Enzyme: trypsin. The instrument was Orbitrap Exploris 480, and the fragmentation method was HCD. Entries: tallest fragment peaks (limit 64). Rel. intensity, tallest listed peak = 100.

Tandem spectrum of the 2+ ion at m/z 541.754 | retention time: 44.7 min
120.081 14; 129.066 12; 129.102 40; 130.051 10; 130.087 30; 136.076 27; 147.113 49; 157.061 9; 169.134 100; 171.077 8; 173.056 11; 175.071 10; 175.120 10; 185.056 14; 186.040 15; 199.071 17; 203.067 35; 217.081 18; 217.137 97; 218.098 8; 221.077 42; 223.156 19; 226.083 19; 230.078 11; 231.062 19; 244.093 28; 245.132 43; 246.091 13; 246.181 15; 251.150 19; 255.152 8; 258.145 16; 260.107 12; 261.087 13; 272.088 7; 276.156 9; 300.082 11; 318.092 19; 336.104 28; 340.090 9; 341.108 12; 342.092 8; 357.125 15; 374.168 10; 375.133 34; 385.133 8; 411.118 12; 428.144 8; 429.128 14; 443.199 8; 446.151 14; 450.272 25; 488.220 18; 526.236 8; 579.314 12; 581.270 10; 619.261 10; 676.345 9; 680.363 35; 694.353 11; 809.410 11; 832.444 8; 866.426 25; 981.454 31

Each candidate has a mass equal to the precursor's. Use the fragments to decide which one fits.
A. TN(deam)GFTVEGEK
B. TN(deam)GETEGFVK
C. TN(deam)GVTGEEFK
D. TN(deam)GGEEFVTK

Choice B (TN(deam)GETEGFVK). Matched b and y ions: 6 for A, 9 for B, 5 for C and 5 for D.

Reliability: 0.99
Peaks accounted for: 120.081 = immonium F, 129.102 = y1-H2O, 130.087 = y1-NH3, 147.113 = y1, 199.071 = b2-H2O, 217.081 = b2, 246.181 = y2, 385.133 = b4-H2O, 450.272 = y4, 579.314 = y5, 680.363 = y6, 809.410 = y7, 866.426 = y8, 981.454 = y9